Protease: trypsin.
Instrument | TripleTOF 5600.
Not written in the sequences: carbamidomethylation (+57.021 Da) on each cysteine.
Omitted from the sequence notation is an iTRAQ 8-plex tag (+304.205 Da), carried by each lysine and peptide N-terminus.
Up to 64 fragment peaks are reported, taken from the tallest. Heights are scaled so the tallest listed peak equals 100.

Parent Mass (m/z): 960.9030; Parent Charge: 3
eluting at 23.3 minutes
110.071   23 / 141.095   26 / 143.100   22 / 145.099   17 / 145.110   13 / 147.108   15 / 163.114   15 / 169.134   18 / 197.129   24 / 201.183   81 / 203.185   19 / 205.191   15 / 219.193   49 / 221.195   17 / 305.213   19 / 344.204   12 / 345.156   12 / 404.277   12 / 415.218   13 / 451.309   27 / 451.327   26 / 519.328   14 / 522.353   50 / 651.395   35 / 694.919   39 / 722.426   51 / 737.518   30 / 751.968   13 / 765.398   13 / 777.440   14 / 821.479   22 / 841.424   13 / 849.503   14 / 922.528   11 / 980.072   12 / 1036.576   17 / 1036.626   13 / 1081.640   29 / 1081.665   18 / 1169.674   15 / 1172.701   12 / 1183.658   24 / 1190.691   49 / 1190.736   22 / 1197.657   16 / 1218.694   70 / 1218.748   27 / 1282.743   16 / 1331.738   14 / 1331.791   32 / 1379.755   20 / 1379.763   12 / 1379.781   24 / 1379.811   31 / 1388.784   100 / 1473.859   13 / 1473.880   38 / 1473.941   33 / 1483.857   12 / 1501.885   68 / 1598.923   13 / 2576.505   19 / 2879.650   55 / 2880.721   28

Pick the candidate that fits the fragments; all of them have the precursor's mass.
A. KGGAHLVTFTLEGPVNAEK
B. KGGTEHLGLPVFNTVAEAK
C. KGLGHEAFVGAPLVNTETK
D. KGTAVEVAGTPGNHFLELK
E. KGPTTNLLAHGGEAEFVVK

The answer is KGGTEHLGLPVFNTVAEAK, option B. How many b and y ions match? 2 for A, 17 for B, 2 for C, 1 for D and 1 for E.

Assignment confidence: near certain
Ion assignments: immonium H 110.071 | internal PV-CO 169.134 | internal PV 197.129 | cleaved tag 305.213 | y1 451.309 | y2 522.353 | y3 651.395 | b8++ 694.919 | y4 722.426 | b1 737.518 | b11++ 849.503 | b13++ 980.072 | y7 1036.576 | b5 1081.640 | y8 1183.658 | b6 1218.694 | y9 1282.743 | b7 1331.791 | y10 1379.781 | b8 1388.784 | b9-H2O 1483.857 | b9 1501.885 | b10 1598.923